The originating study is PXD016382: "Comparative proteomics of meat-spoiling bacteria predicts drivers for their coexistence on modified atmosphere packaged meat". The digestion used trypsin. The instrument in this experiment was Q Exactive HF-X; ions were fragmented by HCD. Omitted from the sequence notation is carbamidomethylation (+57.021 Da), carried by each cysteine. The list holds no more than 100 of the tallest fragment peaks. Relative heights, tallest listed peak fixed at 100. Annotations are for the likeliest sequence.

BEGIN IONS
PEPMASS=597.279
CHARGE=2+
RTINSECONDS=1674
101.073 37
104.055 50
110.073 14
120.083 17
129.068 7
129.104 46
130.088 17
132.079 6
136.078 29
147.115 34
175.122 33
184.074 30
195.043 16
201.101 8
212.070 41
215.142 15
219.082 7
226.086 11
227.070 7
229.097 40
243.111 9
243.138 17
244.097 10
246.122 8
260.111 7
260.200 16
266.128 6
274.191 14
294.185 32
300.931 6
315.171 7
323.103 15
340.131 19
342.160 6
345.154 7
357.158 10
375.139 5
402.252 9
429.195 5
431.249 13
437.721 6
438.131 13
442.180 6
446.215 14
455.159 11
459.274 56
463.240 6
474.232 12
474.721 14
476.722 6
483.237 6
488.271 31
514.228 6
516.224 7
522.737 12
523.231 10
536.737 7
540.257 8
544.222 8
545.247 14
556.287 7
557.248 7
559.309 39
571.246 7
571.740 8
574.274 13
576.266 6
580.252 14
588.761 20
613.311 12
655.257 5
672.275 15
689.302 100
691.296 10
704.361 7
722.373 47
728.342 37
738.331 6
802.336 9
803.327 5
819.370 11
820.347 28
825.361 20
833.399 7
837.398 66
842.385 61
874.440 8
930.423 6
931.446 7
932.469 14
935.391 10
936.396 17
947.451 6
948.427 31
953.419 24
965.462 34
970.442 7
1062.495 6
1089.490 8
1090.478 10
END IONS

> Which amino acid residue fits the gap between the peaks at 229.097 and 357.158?
Observed 128.061, residue mass 128.059, matched to glutamine (Q).

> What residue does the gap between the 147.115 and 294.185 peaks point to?
With a residue mass of 147.068, phenylalanine (F) matches the gap of 147.070.

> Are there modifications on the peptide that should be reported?
No, none.

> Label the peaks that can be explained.
147.115: y(1), 294.185: y(2), 431.249: y(3), 488.271: y(4), 559.309: y(5), 722.373: y(6), 837.398: y(7), 965.462: y(8), 483.237: y(8) 2+, 540.257: y(9) 2+, 229.097: b(2), 357.158: b(3), 129.104: y(1)-H2O, 130.088: y(1)-NH3, 947.451: y(8)-H2O, 948.427: y(8)-NH3, 474.232: y(8)-H2O 2+, 474.721: y(8)-NH3 2+, 212.070: b(2)-NH3, 340.131: b(3)-NH3, 455.159: b(4)-NH3, 442.180: b(8)-NH3 2+, 201.101: a(2), 588.761: p-NH3 2+, 266.128: int(AGH), 342.160: int(GHF), 429.195: int(YAGH), 101.073: Imm-Q, 110.073: Imm-H, 120.083: Imm-F, 136.078: Imm-Y

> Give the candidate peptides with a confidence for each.
NNQDYAGHFK
How sure: 99%